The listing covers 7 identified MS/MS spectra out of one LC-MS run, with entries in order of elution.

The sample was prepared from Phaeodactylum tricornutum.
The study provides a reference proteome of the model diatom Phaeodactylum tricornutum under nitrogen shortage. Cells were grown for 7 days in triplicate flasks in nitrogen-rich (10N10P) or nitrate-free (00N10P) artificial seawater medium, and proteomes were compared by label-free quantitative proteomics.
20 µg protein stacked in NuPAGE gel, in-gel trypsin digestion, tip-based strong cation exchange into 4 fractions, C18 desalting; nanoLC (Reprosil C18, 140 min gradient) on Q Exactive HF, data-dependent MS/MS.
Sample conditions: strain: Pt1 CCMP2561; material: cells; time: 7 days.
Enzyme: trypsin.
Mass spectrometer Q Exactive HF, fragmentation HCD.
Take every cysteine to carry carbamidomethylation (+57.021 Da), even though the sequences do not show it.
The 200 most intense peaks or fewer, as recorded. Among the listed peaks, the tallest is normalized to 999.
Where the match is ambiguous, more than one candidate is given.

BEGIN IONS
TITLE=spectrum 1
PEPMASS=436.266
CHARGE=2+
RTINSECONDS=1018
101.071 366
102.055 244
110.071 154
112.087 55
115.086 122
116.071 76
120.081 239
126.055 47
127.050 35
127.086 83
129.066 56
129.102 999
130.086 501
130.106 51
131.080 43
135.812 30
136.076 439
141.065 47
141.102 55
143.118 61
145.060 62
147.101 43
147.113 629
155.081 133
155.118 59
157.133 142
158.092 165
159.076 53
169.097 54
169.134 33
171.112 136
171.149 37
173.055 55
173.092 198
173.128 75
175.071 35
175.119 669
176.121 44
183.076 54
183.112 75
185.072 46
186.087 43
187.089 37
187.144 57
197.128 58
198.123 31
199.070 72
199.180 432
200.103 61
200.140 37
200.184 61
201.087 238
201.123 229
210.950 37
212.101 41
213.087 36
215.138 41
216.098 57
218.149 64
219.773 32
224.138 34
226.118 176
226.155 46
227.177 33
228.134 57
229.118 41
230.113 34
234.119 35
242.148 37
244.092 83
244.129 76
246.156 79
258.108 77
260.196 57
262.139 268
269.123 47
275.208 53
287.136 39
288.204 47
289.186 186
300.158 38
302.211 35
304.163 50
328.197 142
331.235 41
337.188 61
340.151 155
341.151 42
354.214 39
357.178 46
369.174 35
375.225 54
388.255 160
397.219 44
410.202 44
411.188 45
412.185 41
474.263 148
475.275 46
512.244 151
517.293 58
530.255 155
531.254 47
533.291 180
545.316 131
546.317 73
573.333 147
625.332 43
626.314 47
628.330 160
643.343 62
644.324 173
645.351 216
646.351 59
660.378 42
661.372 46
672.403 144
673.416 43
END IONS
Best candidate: LIQEVAAK
Confidence: very high
Close rivals: none in contention
Intensity explained: 35%; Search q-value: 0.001; From protein: Uncharacterized protein (PTTT1_LOCUS29182, A0A8J9TF49)
Peak labels: imm Q at 101.071, imm E at 102.055, y1-H2O at 129.102, y1-NH3 at 130.086, y1-H2O iso1 at 130.106, y1 at 147.113, a2 at 199.180, a2 iso1 at 200.184, y2-NH3 at 201.123, y2 at 218.149, b2 at 227.177, internal VAA at 242.148, y3 at 289.186, internal QEV at 357.178, y4 at 388.255, y5 at 517.293, y6-NH3 at 628.330, y6 at 645.351, y6 iso1 at 646.351
Probable co-eluting peptide: KAQDSLQGTLDK (3+, m/z 435.23): b2 at 200.140, y2 at 262.139, b3 at 328.197, y3 at 375.225, b5 at 530.255, y5 at 533.291, b6 at 643.343

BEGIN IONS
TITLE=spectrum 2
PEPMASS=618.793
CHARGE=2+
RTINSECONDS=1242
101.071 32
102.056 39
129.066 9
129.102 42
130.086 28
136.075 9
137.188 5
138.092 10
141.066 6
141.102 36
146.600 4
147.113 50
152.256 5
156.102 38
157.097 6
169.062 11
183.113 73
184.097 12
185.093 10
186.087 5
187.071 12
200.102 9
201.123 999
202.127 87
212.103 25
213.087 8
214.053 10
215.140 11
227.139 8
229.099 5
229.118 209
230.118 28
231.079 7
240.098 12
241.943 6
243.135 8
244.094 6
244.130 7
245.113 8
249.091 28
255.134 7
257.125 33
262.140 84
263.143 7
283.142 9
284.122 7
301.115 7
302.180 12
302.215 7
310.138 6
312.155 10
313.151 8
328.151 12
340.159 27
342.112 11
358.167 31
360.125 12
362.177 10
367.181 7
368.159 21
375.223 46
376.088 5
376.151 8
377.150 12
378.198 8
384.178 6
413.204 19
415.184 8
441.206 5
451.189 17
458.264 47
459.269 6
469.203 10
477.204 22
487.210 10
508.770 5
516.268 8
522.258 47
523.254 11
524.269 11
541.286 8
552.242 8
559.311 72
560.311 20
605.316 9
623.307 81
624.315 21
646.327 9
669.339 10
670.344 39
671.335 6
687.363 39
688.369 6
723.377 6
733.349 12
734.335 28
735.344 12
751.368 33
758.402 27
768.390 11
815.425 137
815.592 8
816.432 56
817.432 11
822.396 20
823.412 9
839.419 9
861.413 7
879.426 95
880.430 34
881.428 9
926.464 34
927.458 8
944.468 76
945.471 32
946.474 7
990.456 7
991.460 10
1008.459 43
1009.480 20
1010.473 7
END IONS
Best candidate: DLEGAQTM(+15.99)IDK
Confidence: very high
Close rivals: none in contention
Intensity explained: 77%; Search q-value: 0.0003; From protein: Plant heme peroxidase family profile domain-containing protein (PTTT1_LOCUS40768, A0A8J9TAI0)
Peak labels: imm Q at 101.071, imm E at 102.056, internal GA at 129.066, y1-H2O at 129.102, y1-NH3 at 130.086, y1 at 147.113, internal EG-H2O at 169.062, internal EG at 187.071, internal AQ at 200.102, a2 at 201.123, a2 iso1 at 202.127, internal LE-CO at 215.140, b2 at 229.118, internal TM(+15.99)-H2O at 231.079, internal LE at 243.135, y2-H2O at 244.130, y2-NH3 at 245.113, internal TM(+15.99) at 249.091, internal GAQ at 257.125, y2 at 262.140, y2 iso1 at 263.143, y5++ at 312.155, internal TM(+15.99)I at 362.177, y6-H2O++ at 367.181, y3 at 375.223, internal M(+15.99)ID at 376.151, internal QTM(+15.99) at 377.150, b4 at 415.184, y4-CH4SO at 458.264, y4-CH4SO iso1 at 459.269, internal TM(+15.99)ID at 477.204, y4 at 522.258, y5-CH4SO at 559.311, y5-CH4SO iso1 at 560.311, y5 at 623.307, y5 iso1 at 624.315, y6-CH4SO at 687.363, y6-CH4SO iso1 at 688.369, y6-H2O at 733.349, y6-NH3 at 734.335, y6-NH3 iso1 at 735.344, y6 at 751.368, y7-CH4SO at 758.402, y8-CH4SO at 815.425, y8-CH4SO iso1 at 816.432, y8-CH4SO iso2 at 817.432, y7 at 822.396, y8-H2O at 861.413, y8 at 879.426, y8 iso1 at 880.430, y8 iso2 at 881.428, y9-CH4SO at 944.468, y9-CH4SO iso1 at 945.471, y9-CH4SO iso2 at 946.474, y9-H2O at 990.456, y9 at 1008.459

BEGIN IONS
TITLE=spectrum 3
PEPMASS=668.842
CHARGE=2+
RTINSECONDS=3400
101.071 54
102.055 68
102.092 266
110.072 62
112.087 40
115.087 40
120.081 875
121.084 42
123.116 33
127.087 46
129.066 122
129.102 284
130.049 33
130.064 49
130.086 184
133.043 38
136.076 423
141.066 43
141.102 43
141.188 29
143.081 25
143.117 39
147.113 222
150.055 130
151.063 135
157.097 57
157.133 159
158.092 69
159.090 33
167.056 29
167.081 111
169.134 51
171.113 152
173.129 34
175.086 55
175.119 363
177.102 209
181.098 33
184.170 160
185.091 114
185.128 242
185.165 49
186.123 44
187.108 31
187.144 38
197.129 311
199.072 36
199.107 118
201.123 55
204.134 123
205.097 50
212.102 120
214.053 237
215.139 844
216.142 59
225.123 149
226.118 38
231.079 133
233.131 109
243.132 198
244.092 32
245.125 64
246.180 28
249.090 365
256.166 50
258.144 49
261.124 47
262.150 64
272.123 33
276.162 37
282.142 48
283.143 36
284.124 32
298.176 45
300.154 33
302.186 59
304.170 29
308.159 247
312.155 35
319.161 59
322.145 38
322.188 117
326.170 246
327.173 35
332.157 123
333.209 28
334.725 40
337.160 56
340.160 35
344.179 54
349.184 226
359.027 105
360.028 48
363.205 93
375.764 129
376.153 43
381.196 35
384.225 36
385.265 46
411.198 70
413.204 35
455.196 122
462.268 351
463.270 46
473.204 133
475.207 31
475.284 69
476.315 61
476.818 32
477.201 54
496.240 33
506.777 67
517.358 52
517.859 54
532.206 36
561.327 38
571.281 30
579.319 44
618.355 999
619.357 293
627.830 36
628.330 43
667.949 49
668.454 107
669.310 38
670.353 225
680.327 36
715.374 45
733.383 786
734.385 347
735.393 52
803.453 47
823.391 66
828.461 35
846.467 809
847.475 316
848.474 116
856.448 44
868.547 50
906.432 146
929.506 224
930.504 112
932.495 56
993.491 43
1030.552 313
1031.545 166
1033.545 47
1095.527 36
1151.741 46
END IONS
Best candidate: EITM(+15.99)LDGVLSSR
Confidence: very high
Close rivals: none in contention
Intensity explained: 43%; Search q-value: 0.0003; From protein: phosphoglycerate dehydrogenase (PTTT1_LOCUS38506, A0A8J9SD13)
Peak labels: a1 at 102.055, imm R-NH3 at 112.087, y1-NH3 at 158.092, y1 at 175.119, a2 at 215.139, a2 iso1 at 216.142, b2-H2O at 225.123, b2 at 243.132, y2-NH3 at 245.125, y2 at 262.150, internal DGV at 272.123, b3-H2O at 326.170, b3-H2O iso1 at 327.173, y3-NH3 at 332.157, b3 at 344.179, y3 at 349.184, internal M(+15.99)LD at 376.153, y4 at 462.268, y4 iso1 at 463.270, b4-H2O at 473.204, internal TM(+15.99)LD at 477.201, y5 at 561.327, y6 at 618.355, y6 iso1 at 619.357, y7-H2O at 715.374, y7 at 733.383, y7 iso1 at 734.385, y7 iso2 at 735.393, y8-H2O at 828.461, y8 at 846.467, y8 iso1 at 847.475, y8 iso2 at 848.474, y9-CH4SO at 929.506, y9-CH4SO iso1 at 930.504, y9 at 993.491, y10-CH4SO at 1030.552

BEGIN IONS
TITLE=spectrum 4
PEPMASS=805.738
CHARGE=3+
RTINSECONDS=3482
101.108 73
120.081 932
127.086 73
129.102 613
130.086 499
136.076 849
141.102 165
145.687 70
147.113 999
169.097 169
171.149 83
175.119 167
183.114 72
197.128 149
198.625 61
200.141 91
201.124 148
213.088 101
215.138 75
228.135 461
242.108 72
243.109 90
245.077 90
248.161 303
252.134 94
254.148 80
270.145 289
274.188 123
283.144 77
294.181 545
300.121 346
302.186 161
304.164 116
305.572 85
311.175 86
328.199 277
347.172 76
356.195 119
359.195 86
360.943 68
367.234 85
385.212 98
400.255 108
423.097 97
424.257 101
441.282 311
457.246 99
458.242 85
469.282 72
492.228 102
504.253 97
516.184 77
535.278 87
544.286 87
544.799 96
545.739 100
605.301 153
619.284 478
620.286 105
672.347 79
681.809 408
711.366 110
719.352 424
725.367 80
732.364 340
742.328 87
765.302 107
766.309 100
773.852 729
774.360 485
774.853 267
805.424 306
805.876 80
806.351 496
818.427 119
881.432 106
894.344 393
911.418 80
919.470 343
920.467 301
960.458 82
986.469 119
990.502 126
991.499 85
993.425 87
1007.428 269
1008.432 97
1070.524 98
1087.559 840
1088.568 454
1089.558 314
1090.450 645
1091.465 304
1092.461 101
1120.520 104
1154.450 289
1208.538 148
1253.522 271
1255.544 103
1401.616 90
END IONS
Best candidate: GGIAGLGGPSGGTSSATPATVNLDETK
Confidence: high
Close rivals: none in contention
Intensity explained: 35%; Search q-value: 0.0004; From protein: Uncharacterized protein (PTTT1_LOCUS43158, A0A8J9X5V5)
Peak labels: imm K at 101.108, y1-H2O at 129.102, y1-NH3 at 130.086, y1 at 147.113, a3 at 200.141, b3 at 228.135, y2 at 248.161, internal ATP-H2O at 252.134, internal ATP at 270.145, a5 at 328.199, b5 at 356.195, y3-H2O at 359.195, a6 at 441.282, b6 at 469.282, y4 at 492.228, y10-H2O++ at 535.278, y10++ at 544.286, y6 at 719.352, y7 at 818.427, b12 at 881.432, y8 at 919.470, y8 iso1 at 920.467, y9 at 990.502, y9 iso1 at 991.499, y10-NH3 at 1070.524, y10 at 1087.559, y10 iso1 at 1088.568
Probable co-eluting peptide: ARFEDLCM(+15.99)DYFK (2+, m/z 805.85): y2 at 294.181, y3 at 457.246, b4 at 504.253, b5 at 619.284, b6 at 732.364

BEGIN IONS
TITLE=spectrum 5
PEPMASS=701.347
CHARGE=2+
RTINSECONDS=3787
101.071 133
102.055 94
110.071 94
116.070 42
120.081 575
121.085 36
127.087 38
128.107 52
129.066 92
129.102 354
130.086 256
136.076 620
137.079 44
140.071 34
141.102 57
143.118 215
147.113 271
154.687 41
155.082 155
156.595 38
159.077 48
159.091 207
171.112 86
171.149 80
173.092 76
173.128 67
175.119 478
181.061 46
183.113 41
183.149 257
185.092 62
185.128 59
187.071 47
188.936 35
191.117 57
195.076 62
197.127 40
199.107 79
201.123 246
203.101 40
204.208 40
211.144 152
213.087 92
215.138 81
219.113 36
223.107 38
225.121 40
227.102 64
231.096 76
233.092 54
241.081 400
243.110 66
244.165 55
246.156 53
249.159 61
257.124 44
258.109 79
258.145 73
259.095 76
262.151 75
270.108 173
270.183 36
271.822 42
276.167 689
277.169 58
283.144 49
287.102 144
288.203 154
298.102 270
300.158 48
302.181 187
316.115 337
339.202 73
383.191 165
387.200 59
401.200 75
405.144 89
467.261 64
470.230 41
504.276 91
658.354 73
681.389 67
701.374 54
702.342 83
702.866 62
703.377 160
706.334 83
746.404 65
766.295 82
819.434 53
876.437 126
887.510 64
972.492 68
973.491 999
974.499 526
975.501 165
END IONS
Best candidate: EEGIPGLSDIDTR
Confidence: very high
Close rivals: none in contention
Intensity explained: 37%; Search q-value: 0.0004; From protein: Carbamoyl phosphate synthase arginine-specific large chain (PHATRDRAFT_24195, B7GEG8)
Peak labels: a1 at 102.055, y1 at 175.119, a2 at 231.096, b2-H2O at 241.081, internal GLS at 258.145, b2 at 259.095, y2 at 276.167, y2 iso1 at 277.169, b3-H2O at 298.102, internal EGI at 300.158, b3 at 316.115, y4 at 504.276, y6 at 706.334, y7 at 819.434, y8 at 876.437, y9 at 973.491, y9 iso1 at 974.499, y9 iso2 at 975.501

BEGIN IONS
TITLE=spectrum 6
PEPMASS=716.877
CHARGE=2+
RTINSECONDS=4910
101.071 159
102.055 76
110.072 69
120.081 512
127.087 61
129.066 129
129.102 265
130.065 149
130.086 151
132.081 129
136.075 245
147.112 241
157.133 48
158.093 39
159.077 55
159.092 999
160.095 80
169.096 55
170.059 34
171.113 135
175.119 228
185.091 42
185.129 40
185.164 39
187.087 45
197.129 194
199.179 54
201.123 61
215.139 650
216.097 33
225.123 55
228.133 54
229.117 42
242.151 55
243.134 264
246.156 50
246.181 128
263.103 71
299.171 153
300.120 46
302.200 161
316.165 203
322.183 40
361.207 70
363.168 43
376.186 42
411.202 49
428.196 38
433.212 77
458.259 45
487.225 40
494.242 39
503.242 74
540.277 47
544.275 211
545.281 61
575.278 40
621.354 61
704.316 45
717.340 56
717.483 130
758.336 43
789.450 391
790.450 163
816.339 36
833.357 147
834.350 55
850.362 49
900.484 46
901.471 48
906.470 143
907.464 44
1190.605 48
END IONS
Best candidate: EIWSQPAFIDVK
Confidence: very high
Close rivals: none in contention
Intensity explained: 59%; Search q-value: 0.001; From protein: Sugar phosphate phosphatase (PTTT1_LOCUS47000, A0A8J9XBU4)
Peak labels: imm Q at 101.071, a1 at 102.055, imm F at 120.081, y1-H2O at 129.102, y1-NH3 at 130.086, y1 at 147.112, imm W at 159.092, imm W iso1 at 160.095, internal PA at 169.096, internal ID-CO at 201.123, a2 at 215.139, internal SQ at 216.097, b2-H2O at 225.123, internal ID at 229.117, b2 at 243.134, y2 at 246.181, internal PAF at 316.165, y3 at 361.207, internal FID at 376.186, b3-H2O at 411.202, internal PAFID at 544.275, internal PAFID iso1 at 545.281, y5 at 621.354, y7 at 789.450, y7 iso1 at 790.450, y8-NH3 at 900.484, y10 at 1190.605

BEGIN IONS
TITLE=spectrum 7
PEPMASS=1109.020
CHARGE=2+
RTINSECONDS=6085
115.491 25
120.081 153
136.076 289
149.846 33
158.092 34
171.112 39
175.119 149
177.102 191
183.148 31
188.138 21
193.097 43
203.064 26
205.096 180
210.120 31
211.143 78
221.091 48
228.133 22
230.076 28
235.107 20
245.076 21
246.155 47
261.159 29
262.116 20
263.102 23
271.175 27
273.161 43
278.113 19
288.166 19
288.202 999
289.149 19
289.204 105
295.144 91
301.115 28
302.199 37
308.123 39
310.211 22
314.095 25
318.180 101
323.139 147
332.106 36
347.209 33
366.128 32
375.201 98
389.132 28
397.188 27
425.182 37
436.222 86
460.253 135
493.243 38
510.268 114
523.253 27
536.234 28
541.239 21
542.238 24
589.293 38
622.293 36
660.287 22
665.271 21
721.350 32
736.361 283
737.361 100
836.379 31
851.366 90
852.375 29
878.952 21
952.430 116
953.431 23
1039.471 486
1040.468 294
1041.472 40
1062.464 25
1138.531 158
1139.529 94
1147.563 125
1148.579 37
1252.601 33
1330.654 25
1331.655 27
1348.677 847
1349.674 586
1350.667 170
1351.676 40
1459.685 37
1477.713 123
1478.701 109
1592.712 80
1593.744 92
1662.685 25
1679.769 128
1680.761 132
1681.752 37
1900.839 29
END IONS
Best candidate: GFLGYSDEPLVSTDFEGDLR
Confidence: very high
Close rivals: none in contention
Intensity explained: 78%; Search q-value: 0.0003; From protein: Glyceraldehyde-3-phosphate dehydrogenase (GapC1, Q9M7R4)
Peak labels: imm F at 120.081, imm Y at 136.076, y1-NH3 at 158.092, internal LG at 171.112, y1 at 175.119, a2 at 177.102, internal PL-CO at 183.148, internal GY-CO at 193.097, internal SD at 203.064, b2 at 205.096, internal PL at 211.143, internal GY at 221.091, internal DF-CO at 235.107, internal DE at 245.076, internal FL at 261.159, internal DF at 263.102, y2-NH3 at 271.175, y2 at 288.202, y2 iso1 at 289.204, internal GYS at 308.123, internal PLV at 310.211, internal SDE-H2O at 314.095, b3 at 318.180, internal SDE at 332.106, a4 at 347.209, internal YSD at 366.128, b4 at 375.201, y4 at 460.253, y5 at 589.293, y6 at 736.361, y6 iso1 at 737.361, y8 at 952.430, y8 iso1 at 953.431, y9 at 1039.471, y9 iso1 at 1040.468, y9 iso2 at 1041.472, y10 at 1138.531, y10 iso1 at 1139.529, y12-H2O at 1330.654, y12-NH3 at 1331.655, y12 at 1348.677, y12 iso1 at 1349.674, y12 iso2 at 1350.667, y12 iso3 at 1351.676, y13 at 1477.713, y15 at 1679.769, y15 iso1 at 1680.761, y15 iso2 at 1681.752